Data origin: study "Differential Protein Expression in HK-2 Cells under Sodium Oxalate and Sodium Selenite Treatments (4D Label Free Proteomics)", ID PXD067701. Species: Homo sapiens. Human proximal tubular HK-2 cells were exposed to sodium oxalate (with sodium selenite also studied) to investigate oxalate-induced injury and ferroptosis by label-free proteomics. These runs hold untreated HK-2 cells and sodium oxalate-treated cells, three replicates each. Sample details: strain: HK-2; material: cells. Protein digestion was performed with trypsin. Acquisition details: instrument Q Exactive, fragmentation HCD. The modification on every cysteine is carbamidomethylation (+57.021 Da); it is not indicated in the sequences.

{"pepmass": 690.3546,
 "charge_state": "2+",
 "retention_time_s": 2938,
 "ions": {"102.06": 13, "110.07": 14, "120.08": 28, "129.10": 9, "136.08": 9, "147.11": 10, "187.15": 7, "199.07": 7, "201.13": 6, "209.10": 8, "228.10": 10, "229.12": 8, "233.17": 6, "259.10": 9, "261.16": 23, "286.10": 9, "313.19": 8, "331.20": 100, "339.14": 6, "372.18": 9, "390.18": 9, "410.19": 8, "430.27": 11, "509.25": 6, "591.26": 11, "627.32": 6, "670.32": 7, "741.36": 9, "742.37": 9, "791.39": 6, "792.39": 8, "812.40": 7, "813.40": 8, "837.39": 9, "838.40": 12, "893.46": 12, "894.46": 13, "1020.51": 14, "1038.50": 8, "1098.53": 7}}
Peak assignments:
627.32,y5
1038.50,y8 +FYT
229.12,b2 +VE
201.13,a2
102.06,imm(E)
120.08,imm(F)
136.08,imm(Y)
First choice: VEIFYTPEPER
Posterior probability: 0.45
Precursor neutral mass: 1378.695 Da